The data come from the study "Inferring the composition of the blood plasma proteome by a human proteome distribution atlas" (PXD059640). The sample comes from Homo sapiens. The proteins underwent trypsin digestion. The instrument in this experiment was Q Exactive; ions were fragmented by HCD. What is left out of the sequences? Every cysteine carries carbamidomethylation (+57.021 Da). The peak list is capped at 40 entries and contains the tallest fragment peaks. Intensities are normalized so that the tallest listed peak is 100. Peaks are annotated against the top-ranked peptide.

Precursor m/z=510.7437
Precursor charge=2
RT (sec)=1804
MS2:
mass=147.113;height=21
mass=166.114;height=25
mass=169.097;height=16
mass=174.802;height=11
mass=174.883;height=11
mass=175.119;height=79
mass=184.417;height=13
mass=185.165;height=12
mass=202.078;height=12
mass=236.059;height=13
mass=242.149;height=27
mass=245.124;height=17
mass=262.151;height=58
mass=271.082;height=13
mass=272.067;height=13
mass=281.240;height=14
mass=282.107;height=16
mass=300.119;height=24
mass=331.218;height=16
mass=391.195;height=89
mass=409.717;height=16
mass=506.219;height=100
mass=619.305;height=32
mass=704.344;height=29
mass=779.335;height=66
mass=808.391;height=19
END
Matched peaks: 175.119 = y1+ +R, 262.151 = y2+ +S, 391.195 = y3+ +E, 506.219 = y4+ +N(+0.98), 619.305 = y5+ +L, 779.335 = y6+ +C, 242.149 = b2+ +LQ, 245.124 = y2-NH3+
Proposed peptide: LQCLN(+0.98)ESR - very high
Monoisotopic mass: 1019.4706 Da
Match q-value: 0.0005
Residues the ladder does not order: L1-Q2